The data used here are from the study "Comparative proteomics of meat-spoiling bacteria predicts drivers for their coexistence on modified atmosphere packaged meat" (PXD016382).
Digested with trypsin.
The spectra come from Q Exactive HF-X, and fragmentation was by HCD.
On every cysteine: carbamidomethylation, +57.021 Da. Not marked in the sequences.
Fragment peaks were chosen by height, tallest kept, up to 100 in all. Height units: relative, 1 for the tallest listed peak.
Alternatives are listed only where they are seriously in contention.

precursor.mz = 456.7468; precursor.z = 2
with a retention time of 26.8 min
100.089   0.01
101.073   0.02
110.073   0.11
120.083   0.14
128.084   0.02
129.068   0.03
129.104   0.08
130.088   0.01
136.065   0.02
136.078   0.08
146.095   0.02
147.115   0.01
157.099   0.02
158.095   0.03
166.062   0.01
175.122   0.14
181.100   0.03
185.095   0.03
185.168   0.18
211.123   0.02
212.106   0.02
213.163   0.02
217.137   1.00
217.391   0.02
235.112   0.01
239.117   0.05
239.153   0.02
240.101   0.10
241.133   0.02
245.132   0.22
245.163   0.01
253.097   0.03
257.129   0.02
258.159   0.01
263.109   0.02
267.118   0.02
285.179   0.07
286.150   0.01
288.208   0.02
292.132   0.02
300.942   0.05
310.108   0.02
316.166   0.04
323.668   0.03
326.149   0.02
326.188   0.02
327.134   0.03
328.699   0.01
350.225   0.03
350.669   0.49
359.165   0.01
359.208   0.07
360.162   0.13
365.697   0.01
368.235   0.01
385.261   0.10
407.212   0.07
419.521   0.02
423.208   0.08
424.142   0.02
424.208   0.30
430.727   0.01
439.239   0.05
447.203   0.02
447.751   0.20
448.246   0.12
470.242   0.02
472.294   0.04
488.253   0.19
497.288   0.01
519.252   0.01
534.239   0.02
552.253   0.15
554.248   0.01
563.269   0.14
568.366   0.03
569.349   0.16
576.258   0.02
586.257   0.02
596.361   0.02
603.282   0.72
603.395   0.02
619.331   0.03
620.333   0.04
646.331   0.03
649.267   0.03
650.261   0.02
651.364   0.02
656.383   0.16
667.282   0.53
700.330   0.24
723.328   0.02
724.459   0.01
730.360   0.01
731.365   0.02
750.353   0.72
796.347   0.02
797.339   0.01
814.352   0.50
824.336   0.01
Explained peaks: 175.12 -> y1 +R; 288.21 -> y2 +L; 563.27 -> y4 +DC; 700.33 -> y5 +H; 350.67 -> y5++; 407.21 -> y6++ +I; 213.16 -> b2 +VI; 350.23 -> b3 +H; 158.10 -> y1-NH3; 185.17 -> a2; 110.07 -> immonium H
Proposed peptide: VIHDCLR
Estimated confidence: 0.90
Modified residues: only the fixed ones | Mass error: +15.7 ppm | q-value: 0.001 | Protein: Glucose-6-phosphate 1-dehydrogenase (zwf, A0A1D2LZM3) | Location: 422-428 | Residues whose order the peaks leave open: D4-C5